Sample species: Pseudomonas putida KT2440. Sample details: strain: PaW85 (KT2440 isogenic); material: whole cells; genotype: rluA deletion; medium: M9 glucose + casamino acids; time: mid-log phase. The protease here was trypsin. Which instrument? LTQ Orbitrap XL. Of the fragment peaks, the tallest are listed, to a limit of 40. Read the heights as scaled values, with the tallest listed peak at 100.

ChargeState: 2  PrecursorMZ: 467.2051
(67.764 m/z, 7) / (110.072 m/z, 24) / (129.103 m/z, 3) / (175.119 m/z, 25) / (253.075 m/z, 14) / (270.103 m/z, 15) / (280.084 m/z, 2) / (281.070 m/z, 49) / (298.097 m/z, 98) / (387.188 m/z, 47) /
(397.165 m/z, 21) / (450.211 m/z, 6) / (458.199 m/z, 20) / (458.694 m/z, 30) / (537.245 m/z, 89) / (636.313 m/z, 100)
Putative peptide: C[+57.0215]HVSSGMR - very high
Modifications: carbamidomethylation on C1
Precursor mass error: -0.0 ppm
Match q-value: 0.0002
Source protein: Uncharacterized protein (PP_5517, A0A140FW72)
Residues: 72-79
Neutral mass: 932.396 Da
Annotated peaks:
175.12: y1
450.21: y4
537.25: y5
636.31: y6
387.19: y7^2
298.10: b2
397.17: b3
280.08: b2-H2O
270.10: a2
458.20: parent-H2O^2
458.69: parent-NH3^2
110.07: immonium H